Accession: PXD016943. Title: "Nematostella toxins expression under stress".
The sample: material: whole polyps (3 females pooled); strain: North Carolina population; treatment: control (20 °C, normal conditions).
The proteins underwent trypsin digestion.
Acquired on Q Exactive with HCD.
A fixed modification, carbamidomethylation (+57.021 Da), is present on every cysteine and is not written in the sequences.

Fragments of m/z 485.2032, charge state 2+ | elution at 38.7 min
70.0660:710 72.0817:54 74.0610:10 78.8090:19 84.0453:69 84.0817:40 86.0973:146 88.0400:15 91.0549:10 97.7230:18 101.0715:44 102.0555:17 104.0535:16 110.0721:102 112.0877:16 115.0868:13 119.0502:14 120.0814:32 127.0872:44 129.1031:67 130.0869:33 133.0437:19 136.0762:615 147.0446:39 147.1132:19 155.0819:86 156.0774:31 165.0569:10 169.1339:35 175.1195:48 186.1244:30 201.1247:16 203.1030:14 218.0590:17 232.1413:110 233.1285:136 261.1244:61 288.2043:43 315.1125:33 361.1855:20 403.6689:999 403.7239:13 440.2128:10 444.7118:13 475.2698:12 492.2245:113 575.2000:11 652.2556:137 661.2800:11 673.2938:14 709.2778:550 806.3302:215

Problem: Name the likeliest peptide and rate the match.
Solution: YPGCMEGR
How sure: 99%

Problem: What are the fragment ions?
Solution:
175.12 → y1
232.14 → y2
361.19 → y3
492.22 → y4
652.26 → y5
709.28 → y6
806.33 → y7
403.67 → y7++
261.12 → b2
233.13 → a2
127.09 → internal PG-CO
155.08 → internal PG
218.06 → internal GC
315.11 → internal PGC
575.20 → internal PGCME
70.07 → imm P
84.05 → imm E-H2O
102.06 → imm E
104.05 → imm M
112.09 → imm R-NH3
133.04 → imm C(cam)
136.08 → imm Y

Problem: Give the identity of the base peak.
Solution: Assignment for m/z 403.6689: y7++, i.e. the last 7 residues (PGCMEGR), charge 2+.